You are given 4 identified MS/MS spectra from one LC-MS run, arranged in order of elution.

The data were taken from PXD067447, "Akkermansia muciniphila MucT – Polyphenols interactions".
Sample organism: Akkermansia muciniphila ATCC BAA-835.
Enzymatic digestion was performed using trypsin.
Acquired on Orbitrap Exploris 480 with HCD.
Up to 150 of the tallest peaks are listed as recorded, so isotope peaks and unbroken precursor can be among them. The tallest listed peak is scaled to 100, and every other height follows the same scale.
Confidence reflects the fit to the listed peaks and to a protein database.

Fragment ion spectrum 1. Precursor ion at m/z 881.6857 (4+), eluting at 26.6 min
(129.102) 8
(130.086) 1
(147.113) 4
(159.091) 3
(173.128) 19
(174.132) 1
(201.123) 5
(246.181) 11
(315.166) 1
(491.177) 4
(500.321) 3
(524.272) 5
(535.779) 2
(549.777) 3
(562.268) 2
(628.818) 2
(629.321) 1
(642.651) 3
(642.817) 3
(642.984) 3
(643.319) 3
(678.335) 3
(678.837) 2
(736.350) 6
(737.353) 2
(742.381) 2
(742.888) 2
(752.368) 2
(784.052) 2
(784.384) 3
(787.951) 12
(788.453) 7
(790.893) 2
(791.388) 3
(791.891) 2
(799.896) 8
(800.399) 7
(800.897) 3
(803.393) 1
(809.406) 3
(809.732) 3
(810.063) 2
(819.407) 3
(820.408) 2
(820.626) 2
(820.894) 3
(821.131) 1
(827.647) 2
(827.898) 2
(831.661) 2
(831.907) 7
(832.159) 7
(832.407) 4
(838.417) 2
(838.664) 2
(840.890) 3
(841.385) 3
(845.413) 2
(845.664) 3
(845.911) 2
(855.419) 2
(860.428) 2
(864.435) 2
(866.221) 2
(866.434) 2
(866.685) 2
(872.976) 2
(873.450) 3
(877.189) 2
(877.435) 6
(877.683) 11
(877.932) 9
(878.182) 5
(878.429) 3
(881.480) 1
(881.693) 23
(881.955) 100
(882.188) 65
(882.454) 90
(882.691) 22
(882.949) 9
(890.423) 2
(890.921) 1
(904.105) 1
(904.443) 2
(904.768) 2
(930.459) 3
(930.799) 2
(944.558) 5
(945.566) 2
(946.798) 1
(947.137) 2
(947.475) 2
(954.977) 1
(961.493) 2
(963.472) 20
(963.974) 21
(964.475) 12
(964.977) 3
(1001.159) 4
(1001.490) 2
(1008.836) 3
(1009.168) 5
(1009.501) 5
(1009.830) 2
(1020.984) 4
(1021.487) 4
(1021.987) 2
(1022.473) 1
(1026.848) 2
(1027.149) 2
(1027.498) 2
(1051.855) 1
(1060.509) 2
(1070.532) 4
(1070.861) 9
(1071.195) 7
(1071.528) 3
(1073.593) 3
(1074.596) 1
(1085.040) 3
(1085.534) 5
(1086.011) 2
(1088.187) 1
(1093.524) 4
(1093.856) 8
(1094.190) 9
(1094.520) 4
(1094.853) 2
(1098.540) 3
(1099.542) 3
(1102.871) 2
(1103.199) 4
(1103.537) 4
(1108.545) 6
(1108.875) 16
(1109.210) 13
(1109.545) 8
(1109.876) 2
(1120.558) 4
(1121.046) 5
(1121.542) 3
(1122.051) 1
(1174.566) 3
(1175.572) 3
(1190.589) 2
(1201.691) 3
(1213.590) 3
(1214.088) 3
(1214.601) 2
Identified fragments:
ion	m/z
y1 +K	147.113
y2 +V	246.181
y4 +YD	524.272
y6 +PD	736.350
y7 +K	864.435
y8 +Y	1027.498
y9 +F	1174.566
y16^2	963.472
y16^3	642.651
y17^2 +D	1020.984
y18^2 +K	1085.040
y19^2 +A	1120.558
y20^2 +W	1213.590
y20^3	809.406
y22^3 +FH	904.105
y23^3 +K	946.798
y24^3 +W	1008.836
y26^3 +GQ	1070.532
y27^3 +N	1108.545
y27^4	831.661
b2 +SL	201.123
b3 +N	315.166
b8	961.493
b9 +H	1098.540
b9^2	549.777
b10^2 +W	642.817
b11^2 +A	678.335
b12^2 +K	742.381
b13^2 +D	799.896
b20^2	1175.572
b20^3	784.052
b27^3	1093.524
y1-H2O	129.102
y1-NH3	130.086
b13-H2O^2	790.893
b13-NH3^2	791.388
a2	173.128
prec-H2O^4	877.189
prec-NH3^4	877.435
internal-PDYD	491.177
immonium W	159.091
a2 M+1	174.132
y16^3 M+1	642.984
y16^3 M+2	643.319
b11^2 M+1	678.837
y6 M+1	737.353
b12^2 M+1	742.888
b20^3 M+1	784.384
b13-NH3^2 M+1	791.891
b13^2 M+1	800.399
b13^2 M+2	800.897
y27^4 M+1	831.907
y27^4 M+2	832.159
y27^4 M+3	832.407
prec-NH3^4 M+1	877.683
prec-NH3^4 M+2	877.932
prec-NH3^4 M+3	878.182
y22^3 M+1	904.443
y23^3 M+1	947.137
y23^3 M+2	947.475
y16^2 M+1	963.974
y16^2 M+2	964.475
y16^2 M+3	964.977
y24^3 M+1	1009.168
y24^3 M+2	1009.501
y24^3 M+3	1009.830
y17^2 M+1	1021.487
y17^2 M+2	1021.987
y26^3 M+1	1070.861
y26^3 M+2	1071.195
y26^3 M+3	1071.528
y18^2 M+1	1085.534
b27^3 M+1	1093.856
b27^3 M+2	1094.190
b27^3 M+3	1094.520
b9 M+1	1099.542
y27^3 M+1	1108.875
y27^3 M+2	1109.210
y27^3 M+3	1109.545
y20^2 M+1	1214.088
What it could be:
  SLNGQWKFHWAKDPQSRPADFYKPDYDVK, 0.99
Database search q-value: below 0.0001

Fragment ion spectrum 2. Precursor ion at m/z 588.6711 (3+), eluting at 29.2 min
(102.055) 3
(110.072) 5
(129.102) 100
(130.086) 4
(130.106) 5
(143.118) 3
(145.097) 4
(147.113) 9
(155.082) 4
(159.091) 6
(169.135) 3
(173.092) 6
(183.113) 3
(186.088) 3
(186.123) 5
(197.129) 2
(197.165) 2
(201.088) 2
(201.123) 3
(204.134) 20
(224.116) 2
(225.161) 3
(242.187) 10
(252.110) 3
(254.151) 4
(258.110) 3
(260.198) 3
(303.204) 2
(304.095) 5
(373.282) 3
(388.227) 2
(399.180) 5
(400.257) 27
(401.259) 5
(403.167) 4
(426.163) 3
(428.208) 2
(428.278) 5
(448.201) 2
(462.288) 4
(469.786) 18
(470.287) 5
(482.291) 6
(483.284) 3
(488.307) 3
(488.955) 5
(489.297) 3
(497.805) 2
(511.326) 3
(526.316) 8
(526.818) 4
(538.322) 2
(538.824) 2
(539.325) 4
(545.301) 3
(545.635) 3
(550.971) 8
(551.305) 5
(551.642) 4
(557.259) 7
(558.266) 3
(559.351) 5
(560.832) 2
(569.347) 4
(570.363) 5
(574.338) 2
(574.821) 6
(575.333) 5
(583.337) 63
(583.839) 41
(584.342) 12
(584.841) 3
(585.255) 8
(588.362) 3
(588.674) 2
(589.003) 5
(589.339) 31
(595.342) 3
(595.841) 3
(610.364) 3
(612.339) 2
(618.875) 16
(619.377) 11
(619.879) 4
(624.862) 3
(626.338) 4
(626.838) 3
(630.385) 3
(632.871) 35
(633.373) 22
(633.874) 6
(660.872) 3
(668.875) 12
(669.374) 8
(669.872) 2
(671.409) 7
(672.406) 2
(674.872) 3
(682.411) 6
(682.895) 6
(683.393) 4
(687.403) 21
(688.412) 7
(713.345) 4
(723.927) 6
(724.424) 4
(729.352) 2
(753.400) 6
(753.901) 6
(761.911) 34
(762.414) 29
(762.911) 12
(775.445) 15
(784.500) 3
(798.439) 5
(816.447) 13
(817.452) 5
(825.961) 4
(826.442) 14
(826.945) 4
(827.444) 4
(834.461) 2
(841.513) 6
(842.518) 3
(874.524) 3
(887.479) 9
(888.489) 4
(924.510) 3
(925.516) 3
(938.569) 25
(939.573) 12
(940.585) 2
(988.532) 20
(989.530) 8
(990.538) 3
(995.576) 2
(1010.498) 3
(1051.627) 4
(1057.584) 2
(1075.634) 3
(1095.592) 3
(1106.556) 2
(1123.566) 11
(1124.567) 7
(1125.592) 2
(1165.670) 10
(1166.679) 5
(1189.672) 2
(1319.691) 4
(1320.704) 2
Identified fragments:
ion	m/z
y1 +K	147.113
y2 +G	204.134
y3 +V	303.204
y4 +P	400.257
y6 +GL	570.363
y7 +T	671.409
y8 +L	784.500
y9 +G	841.513
y10 +P	938.569
y10^2	469.786
y11 +H	1075.634
y11^2	538.322
y12 +N	1189.672
y12^2	595.342
y13^2 +F	668.875
y14^2 +W	761.911
y15^2 +K	825.961
b2 +LK	242.187
b4 +WF	575.333
b6 +NH	826.442
b11^2	626.338
y1-H2O	129.102
y1-NH3	130.086
y2-H2O	186.123
y14-NH3^2	753.400
b2-NH3	225.161
a6	798.439
prec^3	588.674
internal-PVG	254.151
internal-FNH	399.180
internal-WFN	448.201
internal-WFNH	585.255
immonium H	110.072
immonium W	159.091
y1-H2O M+1	130.106
y4 M+1	401.259
y10^2 M+1	470.287
y11^2 M+1	538.824
y12^2 M+1	595.841
b11^2 M+1	626.838
y13^2 M+1	669.374
y13^2 M+2	669.872
y14-NH3^2 M+1	753.901
y14^2 M+1	762.414
y14^2 M+2	762.911
b6 M+1	827.444
y9 M+1	842.518
y10 M+1	939.573
What it could be:
  LKWFNHPGLTGLPVGK, 0.99
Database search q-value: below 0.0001
Further peaks fit a co-eluting peptide: KLTDRPIVAGNVVTAEGAADLIK (4+, m/z 588.59): y2 260.198, y3 373.282, y4 488.307, y5 559.351, y6 630.385, y7 687.403, y8 816.447, y9 887.479, y10 988.532, b10 1051.627, b11 1165.670

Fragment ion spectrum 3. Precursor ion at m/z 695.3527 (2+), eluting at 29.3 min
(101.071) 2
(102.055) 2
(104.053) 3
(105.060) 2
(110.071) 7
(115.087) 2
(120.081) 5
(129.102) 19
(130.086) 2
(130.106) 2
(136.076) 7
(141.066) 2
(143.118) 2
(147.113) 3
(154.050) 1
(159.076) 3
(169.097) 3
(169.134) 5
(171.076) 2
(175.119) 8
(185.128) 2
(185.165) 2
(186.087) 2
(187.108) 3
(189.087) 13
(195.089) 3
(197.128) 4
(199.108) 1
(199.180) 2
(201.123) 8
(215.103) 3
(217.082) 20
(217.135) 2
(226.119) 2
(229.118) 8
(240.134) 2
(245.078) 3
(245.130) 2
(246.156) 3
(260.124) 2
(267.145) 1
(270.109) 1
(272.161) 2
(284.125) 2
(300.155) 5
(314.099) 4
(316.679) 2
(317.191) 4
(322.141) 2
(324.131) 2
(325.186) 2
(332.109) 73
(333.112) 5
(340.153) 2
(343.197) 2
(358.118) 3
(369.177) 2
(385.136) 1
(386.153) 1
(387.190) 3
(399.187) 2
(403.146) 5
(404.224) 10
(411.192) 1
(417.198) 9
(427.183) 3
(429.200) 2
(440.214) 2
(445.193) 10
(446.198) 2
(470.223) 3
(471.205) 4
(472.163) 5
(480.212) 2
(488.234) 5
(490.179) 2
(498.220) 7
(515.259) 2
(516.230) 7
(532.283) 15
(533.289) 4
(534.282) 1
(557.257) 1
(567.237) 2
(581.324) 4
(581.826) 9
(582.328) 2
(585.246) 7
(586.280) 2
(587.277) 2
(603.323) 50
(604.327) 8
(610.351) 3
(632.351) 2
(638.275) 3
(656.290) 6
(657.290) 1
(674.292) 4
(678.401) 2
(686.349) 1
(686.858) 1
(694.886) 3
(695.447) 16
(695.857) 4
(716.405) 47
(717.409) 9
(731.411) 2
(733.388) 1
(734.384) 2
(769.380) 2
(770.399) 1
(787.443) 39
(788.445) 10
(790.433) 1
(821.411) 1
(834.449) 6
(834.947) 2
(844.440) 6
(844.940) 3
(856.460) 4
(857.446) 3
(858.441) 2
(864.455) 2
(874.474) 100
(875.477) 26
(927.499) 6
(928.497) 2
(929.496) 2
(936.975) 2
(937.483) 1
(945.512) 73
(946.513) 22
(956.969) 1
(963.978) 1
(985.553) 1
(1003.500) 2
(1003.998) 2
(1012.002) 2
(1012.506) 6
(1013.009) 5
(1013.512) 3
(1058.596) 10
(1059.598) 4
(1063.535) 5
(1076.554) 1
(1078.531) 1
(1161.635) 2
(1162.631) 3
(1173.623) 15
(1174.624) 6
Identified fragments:
ion	m/z
y1 +R	175.119
y2 +A	246.156
y3 +A	317.191
y4 +S	404.224
y5 +Q	532.283
y6 +A	603.323
y7 +I	716.405
y8 +A	787.443
y9 +S	874.474
y10 +A	945.512
y11 +L	1058.596
y12 +D	1173.623
b2 +SE	217.082
b3 +D	332.109
b4 +L	445.193
b5 +A	516.230
b7 +SA	674.292
y5-NH3	515.259
y9-H2O	856.460
y9-NH3	857.446
y10-H2O	927.499
b3-H2O	314.099
b4-H2O	427.183
b5-H2O	498.220
b6-H2O	585.246
b7-H2O	656.290
b8-H2O	769.380
a2	189.087
a4	417.198
a5	488.234
prec-H2O^2	686.349
internal-AS-H2O	141.066
internal-AS	159.076
internal-LA	185.128
internal-DL-CO	201.123
internal-DL	229.118
internal-ED	245.078
internal-LAS	272.161
internal-DLA	300.155
internal-LASA	343.197
internal-DLAS	387.190
internal-EDLA	429.200
immonium Q	101.071
immonium E	102.055
b3 M+1	333.112
b4 M+1	446.198
y5 M+1	533.289
y6 M+1	604.327
b7-H2O M+1	657.290
y7 M+1	717.409
y8 M+1	788.445
y9 M+1	875.477
y10-H2O M+1	928.497
y10-H2O M+2	929.496
y10 M+1	946.513
y11 M+1	1059.598
y12 M+1	1174.624
What it could be:
  SEDLASAIAQSAAR, 0.99
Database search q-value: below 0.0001

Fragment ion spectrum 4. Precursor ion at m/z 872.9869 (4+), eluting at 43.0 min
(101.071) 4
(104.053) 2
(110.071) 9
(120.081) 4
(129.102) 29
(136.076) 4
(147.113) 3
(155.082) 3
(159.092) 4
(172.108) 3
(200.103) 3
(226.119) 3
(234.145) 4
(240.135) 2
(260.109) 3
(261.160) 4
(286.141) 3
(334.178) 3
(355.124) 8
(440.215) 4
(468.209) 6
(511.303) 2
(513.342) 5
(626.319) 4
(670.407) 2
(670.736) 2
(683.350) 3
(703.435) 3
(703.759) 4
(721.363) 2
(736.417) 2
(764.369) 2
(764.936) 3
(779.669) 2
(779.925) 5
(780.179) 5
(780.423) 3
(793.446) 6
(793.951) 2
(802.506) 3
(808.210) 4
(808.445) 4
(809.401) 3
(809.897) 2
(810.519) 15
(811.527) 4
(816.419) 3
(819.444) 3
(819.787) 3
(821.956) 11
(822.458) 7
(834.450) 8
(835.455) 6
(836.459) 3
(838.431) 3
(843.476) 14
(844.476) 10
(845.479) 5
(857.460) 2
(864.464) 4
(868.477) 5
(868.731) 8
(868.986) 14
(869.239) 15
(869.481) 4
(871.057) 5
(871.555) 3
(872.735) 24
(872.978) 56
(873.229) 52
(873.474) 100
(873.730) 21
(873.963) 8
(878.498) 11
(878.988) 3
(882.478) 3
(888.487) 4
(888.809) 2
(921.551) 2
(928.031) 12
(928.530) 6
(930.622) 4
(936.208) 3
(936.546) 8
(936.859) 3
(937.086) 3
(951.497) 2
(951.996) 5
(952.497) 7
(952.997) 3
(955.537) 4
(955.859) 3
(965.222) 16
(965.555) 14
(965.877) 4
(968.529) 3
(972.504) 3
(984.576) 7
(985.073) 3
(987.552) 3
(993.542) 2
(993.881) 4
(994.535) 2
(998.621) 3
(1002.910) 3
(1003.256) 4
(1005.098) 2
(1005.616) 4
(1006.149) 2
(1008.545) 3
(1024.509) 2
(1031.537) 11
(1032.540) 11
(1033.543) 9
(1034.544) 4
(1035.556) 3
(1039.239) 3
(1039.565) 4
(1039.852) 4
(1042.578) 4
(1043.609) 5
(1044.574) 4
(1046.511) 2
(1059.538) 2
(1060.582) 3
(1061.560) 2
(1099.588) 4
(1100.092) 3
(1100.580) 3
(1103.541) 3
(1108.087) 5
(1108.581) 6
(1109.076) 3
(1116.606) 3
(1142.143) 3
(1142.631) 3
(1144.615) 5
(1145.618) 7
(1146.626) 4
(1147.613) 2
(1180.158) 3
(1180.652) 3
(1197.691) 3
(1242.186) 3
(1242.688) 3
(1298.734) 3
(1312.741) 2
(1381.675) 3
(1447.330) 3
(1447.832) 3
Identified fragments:
ion	m/z
y1 +K	147.113
y2 +S	234.145
y7	802.506
y16^2	871.057
y18^2 +HM	1005.098
y18^3	670.407
y19^3 +V	703.435
y22^2 +NGD	1197.691
y26^3	936.208
y28^3 +DG	993.542
y29^3 +H	1039.239
b2 +FL	261.160
b4 +LH	511.303
b5 +D	626.319
b6 +G	683.350
b9 +PPF	1024.509
b13	1381.675
b15^2 +VH	809.401
b27^3	972.504
y1-H2O	129.102
y9-H2O^2	513.342
prec-H2O^4	868.477
prec-NH3^4	868.731
immonium M	104.053
immonium H	110.071
immonium F	120.081
y18^3 M+1	670.736
b15^2 M+1	809.897
prec-NH3^4 M+1	868.986
prec-NH3^4 M+2	869.239
y16^2 M+1	871.555
y26^3 M+1	936.546
y28^3 M+1	993.881
y29^3 M+1	1039.565
What it could be:
  FLLHDGPPFANGDVHMGTALNKILKDLVLKSK, 0.90
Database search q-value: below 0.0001